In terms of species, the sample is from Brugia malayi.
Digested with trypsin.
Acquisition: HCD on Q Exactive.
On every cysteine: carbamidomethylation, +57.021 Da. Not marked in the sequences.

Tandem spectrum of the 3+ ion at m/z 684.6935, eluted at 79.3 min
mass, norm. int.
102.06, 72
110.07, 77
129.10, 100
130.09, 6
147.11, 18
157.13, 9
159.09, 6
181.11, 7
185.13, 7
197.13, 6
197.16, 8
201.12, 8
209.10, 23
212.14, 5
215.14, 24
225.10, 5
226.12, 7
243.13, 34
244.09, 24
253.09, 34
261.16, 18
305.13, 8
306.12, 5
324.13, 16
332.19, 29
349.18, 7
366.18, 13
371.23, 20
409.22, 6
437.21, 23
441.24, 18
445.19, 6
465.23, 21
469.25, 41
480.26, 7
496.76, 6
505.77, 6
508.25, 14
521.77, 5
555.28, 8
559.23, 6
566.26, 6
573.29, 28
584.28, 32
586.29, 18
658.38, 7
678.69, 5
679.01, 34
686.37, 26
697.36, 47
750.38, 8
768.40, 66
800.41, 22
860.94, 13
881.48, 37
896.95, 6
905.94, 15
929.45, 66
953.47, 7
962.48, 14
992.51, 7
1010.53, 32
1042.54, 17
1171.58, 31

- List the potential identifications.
  KLESDINELEIALDHANK, 0.99

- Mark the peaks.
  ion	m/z
imm. E	102.06
imm. H	110.07
y1-H2O	129.10
y1-NH3	130.09
y1	147.11
IA-CO internal	157.13
HA-CO internal	181.11
IA internal	185.13
HA internal	209.10
LE-CO internal	215.14
DH-CO internal	225.10
LE internal	243.13
NE internal	244.09
DH internal	253.09
y2	261.16
DHA internal	324.13
y3	332.19
y6^2+	349.18
LDH internal	366.18
b3	371.23
ALDH internal	437.21
y8^2+	441.24
LESD internal	445.19
b8^2+	465.23
y4	469.25
y9-H2O^2+	496.76
y9^2+	505.77
b9^2+	521.77
b5-H2O	555.28
y5-H2O	566.26
b5	573.29
y5	584.28
b10^2+	586.29
a6	658.38
parent-H2O^3+	678.69
parent-NH3^3+	679.01
b6	686.37
y6	697.36
y7-H2O	750.38
y7	768.40
b7	800.41
b15^2+	860.94
y8	881.48
y16^2+	905.94
b8	929.45
b17^2+	953.47
y17^2+	962.48
y9-H2O	992.51
y9	1010.53
b9	1042.54
b10	1171.58